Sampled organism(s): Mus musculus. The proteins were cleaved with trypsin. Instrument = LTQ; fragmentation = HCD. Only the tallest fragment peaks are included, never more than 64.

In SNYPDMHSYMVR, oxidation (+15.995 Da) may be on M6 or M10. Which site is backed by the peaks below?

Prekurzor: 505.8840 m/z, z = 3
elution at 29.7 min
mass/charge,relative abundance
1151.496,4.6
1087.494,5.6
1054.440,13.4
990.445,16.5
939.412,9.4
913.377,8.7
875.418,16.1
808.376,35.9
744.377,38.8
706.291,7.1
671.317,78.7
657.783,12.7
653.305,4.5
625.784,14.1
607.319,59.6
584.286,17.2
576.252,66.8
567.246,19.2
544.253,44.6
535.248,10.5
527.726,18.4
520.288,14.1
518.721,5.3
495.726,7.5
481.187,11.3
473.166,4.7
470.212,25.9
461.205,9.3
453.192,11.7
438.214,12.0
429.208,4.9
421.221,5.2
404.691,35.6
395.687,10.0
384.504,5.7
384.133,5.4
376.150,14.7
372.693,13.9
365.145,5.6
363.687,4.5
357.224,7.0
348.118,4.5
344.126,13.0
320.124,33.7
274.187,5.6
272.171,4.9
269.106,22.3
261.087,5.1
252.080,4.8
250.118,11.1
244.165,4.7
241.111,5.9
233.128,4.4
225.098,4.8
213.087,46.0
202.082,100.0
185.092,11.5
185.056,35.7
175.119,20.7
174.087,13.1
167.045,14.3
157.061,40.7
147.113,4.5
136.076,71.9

Judged by y6 2+ at 404.691, y5 at 671.317 and y6 at 808.376, the fit is to M10 and not to M6. M10 is the site: SNYPDMHSYM[Oxidation]VR.

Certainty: high, 99%
Annotated peaks: 136.076 (imm. Y), 174.087 (a2), 175.119 (y1), 185.056 (b2-NH3), 185.092 (internal PD-CO), 202.082 (b2), 213.087 (internal PD), 225.098 (internal HS), 241.111 (internal MH-CO), 269.106 (internal MH), 274.187 (y2), 344.126 (internal PDM), 348.118 (b3-NH3), 357.224 (y3-CH4SO), 365.145 (b3), 372.693 (y6-CH4SO 2+), 376.150 (internal YPD), 384.133 (internal DMH), 384.504 (y9 3+), 395.687 (y6-H2O 2+), 404.691 (y6 2+), 421.221 (y3), 438.214 (y7-CH4SO 2+), 461.205 (y7-H2O 2+), 470.212 (y7 2+), 481.187 (internal PDMH), 495.726 (y8-CH4SO 2+), 518.721 (y8-H2O 2+), 520.288 (y4-CH4SO), 527.726 (y8 2+), 544.253 (y9-CH4SO 2+), 567.246 (y9-H2O 2+), 576.252 (y9 2+), 584.286 (y4), 607.319 (y5-CH4SO), 625.784 (y10-CH4SO 2+), 653.305 (y5-H2O), 657.783 (y10 2+), 671.317 (y5), 706.291 (y11-NH3 2+), 744.377 (y6-CH4SO), 808.376 (y6), 875.418 (y7-CH4SO), 939.412 (y7), 990.445 (y8-CH4SO), 1054.440 (y8), 1087.494 (y9-CH4SO), 1151.496 (y9)